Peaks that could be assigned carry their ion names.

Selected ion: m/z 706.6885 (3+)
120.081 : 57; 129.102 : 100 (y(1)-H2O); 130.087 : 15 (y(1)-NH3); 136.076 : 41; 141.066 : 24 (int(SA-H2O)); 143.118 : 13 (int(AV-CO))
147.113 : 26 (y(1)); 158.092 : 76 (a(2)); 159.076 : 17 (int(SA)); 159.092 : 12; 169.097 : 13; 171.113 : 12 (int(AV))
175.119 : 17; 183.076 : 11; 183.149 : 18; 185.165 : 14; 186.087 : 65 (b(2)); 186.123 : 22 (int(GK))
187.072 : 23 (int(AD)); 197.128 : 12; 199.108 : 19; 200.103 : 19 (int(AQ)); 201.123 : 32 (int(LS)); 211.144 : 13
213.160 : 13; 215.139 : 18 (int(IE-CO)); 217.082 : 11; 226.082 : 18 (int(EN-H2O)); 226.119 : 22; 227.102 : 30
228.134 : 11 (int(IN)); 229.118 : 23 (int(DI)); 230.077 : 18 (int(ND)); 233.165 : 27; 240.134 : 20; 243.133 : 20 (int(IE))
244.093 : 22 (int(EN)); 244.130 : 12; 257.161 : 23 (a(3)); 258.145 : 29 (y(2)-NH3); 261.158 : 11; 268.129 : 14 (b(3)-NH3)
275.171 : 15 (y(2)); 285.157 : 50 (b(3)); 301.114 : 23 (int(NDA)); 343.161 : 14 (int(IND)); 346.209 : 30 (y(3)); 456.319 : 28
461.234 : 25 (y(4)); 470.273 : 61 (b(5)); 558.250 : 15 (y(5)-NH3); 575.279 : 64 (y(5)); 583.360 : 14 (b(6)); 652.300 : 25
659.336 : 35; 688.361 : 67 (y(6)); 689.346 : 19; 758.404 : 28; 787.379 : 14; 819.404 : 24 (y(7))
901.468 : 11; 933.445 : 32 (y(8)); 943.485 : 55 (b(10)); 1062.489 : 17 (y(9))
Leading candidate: NAVGKLSSADIENMINDAQK
How sure: firm, 99%
Formula: C87H148N26O33S | Calculated monoisotopic mass: 2117.0423 Da | Precursor error: +0.7 ppm | Intensity explained: 68% | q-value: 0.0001 | Neutral mass: 2117.044 Da | Specificity: one end was not made by the enzyme | Stretches of unproven order: N1-A2, G4-K5, S7-D10

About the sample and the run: Sample conditions: organism: Alternaria alternata; material: resting conidia. Proteins were subjected to digestion with trypsin. Instrument | Q Exactive.